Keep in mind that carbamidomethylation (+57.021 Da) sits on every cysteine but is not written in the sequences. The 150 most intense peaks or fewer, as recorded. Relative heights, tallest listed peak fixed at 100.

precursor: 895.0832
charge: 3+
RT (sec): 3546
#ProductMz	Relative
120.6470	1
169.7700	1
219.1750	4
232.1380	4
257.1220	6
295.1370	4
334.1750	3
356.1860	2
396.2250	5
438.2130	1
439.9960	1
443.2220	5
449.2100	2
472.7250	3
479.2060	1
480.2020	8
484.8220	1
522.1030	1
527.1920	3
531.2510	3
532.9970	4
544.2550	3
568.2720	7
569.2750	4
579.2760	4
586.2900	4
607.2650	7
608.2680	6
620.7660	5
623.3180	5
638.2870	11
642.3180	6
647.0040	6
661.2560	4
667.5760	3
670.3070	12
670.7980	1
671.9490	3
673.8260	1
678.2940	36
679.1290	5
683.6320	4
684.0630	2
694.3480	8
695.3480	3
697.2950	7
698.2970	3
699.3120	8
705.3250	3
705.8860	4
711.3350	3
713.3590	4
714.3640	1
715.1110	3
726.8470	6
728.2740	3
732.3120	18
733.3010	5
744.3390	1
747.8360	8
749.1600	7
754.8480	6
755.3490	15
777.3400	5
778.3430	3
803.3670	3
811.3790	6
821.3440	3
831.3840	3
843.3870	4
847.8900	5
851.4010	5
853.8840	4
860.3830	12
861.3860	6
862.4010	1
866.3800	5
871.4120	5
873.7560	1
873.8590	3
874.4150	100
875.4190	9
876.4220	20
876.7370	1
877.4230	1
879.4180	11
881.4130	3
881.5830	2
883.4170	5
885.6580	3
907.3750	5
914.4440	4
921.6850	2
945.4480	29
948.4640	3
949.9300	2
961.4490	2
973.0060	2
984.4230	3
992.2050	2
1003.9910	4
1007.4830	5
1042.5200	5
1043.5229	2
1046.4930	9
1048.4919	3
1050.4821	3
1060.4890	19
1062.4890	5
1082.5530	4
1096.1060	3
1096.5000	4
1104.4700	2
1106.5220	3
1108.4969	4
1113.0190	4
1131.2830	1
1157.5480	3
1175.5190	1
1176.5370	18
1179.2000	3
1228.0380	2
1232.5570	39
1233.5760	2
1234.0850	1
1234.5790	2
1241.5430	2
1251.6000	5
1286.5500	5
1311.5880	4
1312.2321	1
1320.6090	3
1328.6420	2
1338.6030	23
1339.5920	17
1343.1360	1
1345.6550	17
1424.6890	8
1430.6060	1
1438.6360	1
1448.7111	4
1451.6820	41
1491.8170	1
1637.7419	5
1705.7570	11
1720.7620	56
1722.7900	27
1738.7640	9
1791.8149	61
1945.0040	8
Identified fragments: y2 = 232.14, y4 = 479.21, y5 = 607.27, y6 = 678.29, y8 = 874.42, y9 = 945.45, y10 = 1046.49, y12 = 1232.56, y13 = 1345.66, y14++ = 754.85, y16 = 1722.79, b3 = 257.12, b4 = 356.19, b5 = 443.22, b8 = 713.36, b9 = 860.38, b10 = 961.45, b11 = 1060.49, b12 = 1175.52, b13 = 1338.60, b14 = 1451.68, b16 = 1637.74, b17 = 1738.76, y6-NH3 = 661.26, y11-H2O = 1157.55, y11-H2O++ = 579.28, y15-H2O++ = 803.37, y16-NH3 = 1705.76, y24-H2O++ = 1233.58, b17-H2O = 1720.76, b18-H2O = 1791.81, internal-YLG = 334.18, y5 13C = 608.27, b8 13C = 714.36, b9 13C = 861.39, y8 13C = 875.42, y24-H2O++ 13C = 1234.09
First choice: AQGVSGNVM(ox)TVDYLGETAPVAQCSGR
Conf.: 99%
PTMs: oxidation on M9
Elemental formula: C110H179N33O41S2
Precursor error: -3.7 ppm
Explained intensity: 54%
Backbone bonds with an ion: 17 of 25
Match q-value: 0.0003
Observed mass: 2682.228 Da
Order not shown by the fragments: A1-G3, G6-V8, G15-E16, P19-V20, C23-S24, G25-R26

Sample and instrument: The protease used was trypsin. Instrument of acquisition: timsTOF Pro.